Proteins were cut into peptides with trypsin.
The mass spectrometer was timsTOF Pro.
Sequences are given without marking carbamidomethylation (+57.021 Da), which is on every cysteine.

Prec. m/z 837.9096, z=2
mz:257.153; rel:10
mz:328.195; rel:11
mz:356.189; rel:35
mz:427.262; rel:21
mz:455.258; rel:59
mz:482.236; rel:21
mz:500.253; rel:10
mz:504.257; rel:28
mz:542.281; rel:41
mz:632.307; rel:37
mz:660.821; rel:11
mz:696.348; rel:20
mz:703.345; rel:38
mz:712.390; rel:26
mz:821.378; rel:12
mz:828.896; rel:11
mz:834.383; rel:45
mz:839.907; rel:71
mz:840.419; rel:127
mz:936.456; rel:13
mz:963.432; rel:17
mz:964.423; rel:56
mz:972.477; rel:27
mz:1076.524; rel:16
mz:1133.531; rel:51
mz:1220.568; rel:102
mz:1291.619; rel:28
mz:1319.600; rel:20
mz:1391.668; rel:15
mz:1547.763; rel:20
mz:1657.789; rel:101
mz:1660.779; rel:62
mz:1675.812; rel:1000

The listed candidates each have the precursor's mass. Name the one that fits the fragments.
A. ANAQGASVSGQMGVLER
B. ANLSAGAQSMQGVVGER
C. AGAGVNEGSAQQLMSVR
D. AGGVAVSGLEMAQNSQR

It's D: AGGVAVSGLEMAQNSQR. Series b and y, matched ions: 0 for A, 0 for B, 1 for C and 12 for D.

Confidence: 99%
Peak identities:
mz,ion
328.195,a5+
356.189,b5+
427.262,a6+
455.258,b6+
504.257,y4+
542.281,b7+
632.307,y5+
703.345,y6+
712.390,b9+
828.896,precursor-H2O++
834.383,y7+
963.432,y8+
972.477,b11+
1076.524,y9+
1133.531,y10+
1220.568,y11+